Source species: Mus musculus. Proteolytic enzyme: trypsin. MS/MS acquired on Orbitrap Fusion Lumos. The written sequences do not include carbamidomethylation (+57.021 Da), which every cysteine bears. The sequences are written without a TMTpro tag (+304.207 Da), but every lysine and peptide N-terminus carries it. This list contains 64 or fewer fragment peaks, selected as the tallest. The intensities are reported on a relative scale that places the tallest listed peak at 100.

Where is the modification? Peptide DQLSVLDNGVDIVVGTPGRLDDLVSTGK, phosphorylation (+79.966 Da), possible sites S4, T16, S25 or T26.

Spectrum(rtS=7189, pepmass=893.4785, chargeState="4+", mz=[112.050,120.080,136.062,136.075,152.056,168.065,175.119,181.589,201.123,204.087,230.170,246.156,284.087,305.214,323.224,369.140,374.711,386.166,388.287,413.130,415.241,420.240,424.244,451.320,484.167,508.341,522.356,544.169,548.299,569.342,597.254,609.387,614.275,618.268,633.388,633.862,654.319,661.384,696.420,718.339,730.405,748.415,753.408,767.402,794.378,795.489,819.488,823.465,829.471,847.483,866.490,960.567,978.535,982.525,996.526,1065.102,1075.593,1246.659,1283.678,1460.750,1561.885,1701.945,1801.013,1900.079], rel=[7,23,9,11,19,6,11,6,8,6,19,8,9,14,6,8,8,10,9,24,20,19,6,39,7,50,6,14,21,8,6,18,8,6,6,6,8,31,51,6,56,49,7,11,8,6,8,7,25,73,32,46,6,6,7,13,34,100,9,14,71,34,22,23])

T16 fits y4 at 696.420, y5 at 795.489 and y12 at 1561.885; the alternative, S25, fails to. When tested against y3 at 609.387, y4 at 696.420 and y12 at 1561.885, the placement at T16 holds and the placement at T26 does not. Looking at b4 at 748.415, b5 at 847.483 and b9 at 1246.659, the match is with T16, not with S4. Site assignment: T16 (DQLSVLDNGVDIVVGT(ph)PGRLDDLVSTGK).

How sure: 99%
Peak assignments: {"1246.66": "b9", "847.48": "b5", "1561.89": "y12", "730.41": "b4-H2O", "696.42": "y4", "508.34": "y2", "748.42": "b4", "960.57": "b6", "451.32": "y1", "1701.95": "y14-H3PO4", "1075.59": "b7", "661.38": "b3", "829.47": "b5-H2O", "1900.08": "y16-H3PO4", "1801.01": "y15-H3PO4", "548.30": "b2", "420.24": "b1", "609.39": "y3", "1460.75": "b11", "305.21": "whole tag", "386.17": "int DNGV", "819.49": "a5", "201.12": "int LS", "654.32": "int PGRLDD", "795.49": "y5", "633.39": "a3"}